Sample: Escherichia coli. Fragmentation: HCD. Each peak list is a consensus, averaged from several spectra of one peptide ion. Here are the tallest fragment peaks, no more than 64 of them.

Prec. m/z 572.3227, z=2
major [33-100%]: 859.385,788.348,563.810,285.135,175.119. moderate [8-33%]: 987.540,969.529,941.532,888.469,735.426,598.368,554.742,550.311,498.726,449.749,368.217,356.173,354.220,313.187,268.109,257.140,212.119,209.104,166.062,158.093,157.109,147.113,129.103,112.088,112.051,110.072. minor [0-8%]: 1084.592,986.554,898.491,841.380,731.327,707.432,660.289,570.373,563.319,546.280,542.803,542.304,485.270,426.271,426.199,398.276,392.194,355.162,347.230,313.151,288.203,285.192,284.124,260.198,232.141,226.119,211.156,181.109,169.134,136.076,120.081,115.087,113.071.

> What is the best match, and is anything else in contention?
RVTQLHYAR
Match probability: 99%
Other possibilities: nothing close

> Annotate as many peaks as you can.
175.119 [y1]; 546.280 [y4]; 888.469 [y7]; 987.540 [y8]; 598.368 [b5]; 735.426 [b6]; 368.217 [b6 2+]; 898.491 [b7]; 449.749 [b7 2+]; 969.529 [b8]; 157.109 [y1-H2O]; 158.093 [y1-NH3]; 392.194 [y3-NH3]; 570.373 [a5]; 707.432 [a6]; 941.532 [a8]; 563.319 [prec-H2O 2+]; 563.810 [prec-NH3 2+]; 110.072 [imm H]; 112.088 [imm R-NH3]; 136.076 [imm Y]

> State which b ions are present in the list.
b5, b6, b7 and b8.